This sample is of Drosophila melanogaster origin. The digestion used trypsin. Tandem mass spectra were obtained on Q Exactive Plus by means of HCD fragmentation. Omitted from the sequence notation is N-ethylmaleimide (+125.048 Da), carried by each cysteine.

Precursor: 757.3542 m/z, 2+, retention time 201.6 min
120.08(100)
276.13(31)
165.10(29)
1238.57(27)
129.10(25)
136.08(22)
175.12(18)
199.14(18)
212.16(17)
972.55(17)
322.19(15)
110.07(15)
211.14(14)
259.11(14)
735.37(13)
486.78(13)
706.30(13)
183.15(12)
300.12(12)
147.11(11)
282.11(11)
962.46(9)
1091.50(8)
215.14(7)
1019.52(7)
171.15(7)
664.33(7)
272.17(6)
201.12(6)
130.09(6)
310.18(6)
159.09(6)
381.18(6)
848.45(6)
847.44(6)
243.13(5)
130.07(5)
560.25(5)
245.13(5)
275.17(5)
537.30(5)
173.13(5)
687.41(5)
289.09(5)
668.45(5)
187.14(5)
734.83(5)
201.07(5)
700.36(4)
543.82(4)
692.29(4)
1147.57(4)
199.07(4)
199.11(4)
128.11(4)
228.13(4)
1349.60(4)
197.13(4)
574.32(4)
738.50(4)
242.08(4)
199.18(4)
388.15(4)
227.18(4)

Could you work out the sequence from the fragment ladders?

The precursor is at m/z 757.3542, its charge is 2+, and its neutral mass is 1512.694 Da.

y ions in order from the C-terminus, measured from water plus a proton (19.018):
y1 147.11: +128.09 = K
y2 310.18: +163.07 = Y
y4 537.30: +227.12 = a mass that would fit A + R, or L/I + N, or Q + V
y5 700.36: +163.06 = Y
y6 847.44: +147.08 = F
y7 962.46: +115.02 = D
y8 1091.50: +129.04 = E
y9 1238.57: +147.07 = F
Gap between the last y ion and the whole peptide (MH+): 275.13 = a mass that would fit F + Q, or K + M(+15.99)

So far the sequence reads [275.13]FEDFY[227.12]YK, with masses in place of the unread parts.

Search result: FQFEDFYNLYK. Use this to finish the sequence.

FQ accounts for the 275.13 gap (calc. 275.127).
NL accounts for the 227.12 gap (calc. 227.127).
Its calculated mass is 1512.693 Da, and the precursor gives 1512.694.

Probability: 99%
Fragment annotation: 120.08 = imm F | 276.13 = b2 | 1238.57 = y9 | 129.10 = y1-H2O | 136.08 = imm Y | 259.11 = b2-NH3 | 147.11 = y1 | 962.46 = y7 | 1091.50 = y8 | 130.09 = y1-NH3 | 310.18 = y2 | 848.45 = y6 iso1 | 847.44 = y6 | 537.30 = y4 | 700.36 = y5